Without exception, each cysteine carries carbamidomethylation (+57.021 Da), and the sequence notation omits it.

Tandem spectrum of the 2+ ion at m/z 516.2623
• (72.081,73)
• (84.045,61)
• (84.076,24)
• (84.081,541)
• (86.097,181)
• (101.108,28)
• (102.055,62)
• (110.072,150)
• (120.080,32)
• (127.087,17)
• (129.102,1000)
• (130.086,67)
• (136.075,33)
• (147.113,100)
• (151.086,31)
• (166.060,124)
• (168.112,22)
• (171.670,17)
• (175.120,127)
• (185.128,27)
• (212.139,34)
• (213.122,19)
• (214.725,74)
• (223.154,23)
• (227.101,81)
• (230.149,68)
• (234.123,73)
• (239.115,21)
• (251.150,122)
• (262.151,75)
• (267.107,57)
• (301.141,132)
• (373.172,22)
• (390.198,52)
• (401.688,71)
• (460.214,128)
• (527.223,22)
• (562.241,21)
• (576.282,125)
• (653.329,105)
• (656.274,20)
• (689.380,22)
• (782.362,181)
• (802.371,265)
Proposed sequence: KTPEWNEK (confidence 0.98)
Modifications: none
Calculated monoisotopic mass: 1030.5084 Da
Precursor mass error: +1.6 ppm
Intensity explained: 55%
Backbone bonds with an ion: 4 of 7
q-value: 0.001
Neutral mass: 1030.510 Da
Peak assignments:
84.045,imm(E-18)
84.081,imm(K-17)
101.108,a1
102.055,imm(E)
129.102,y1-18
130.086,y1-17
147.113,y1
212.139,b2-18
213.122,b2-17
230.149,b2
373.172,y3-17
390.198,y3
401.688,y6(2+)
576.282,y4
802.371,y6

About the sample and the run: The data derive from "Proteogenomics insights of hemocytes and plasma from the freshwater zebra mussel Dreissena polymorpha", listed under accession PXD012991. The sample is from Dreissena polymorpha. The peptides result from digestion with trypsin. Instrument for these spectra: Q Exactive.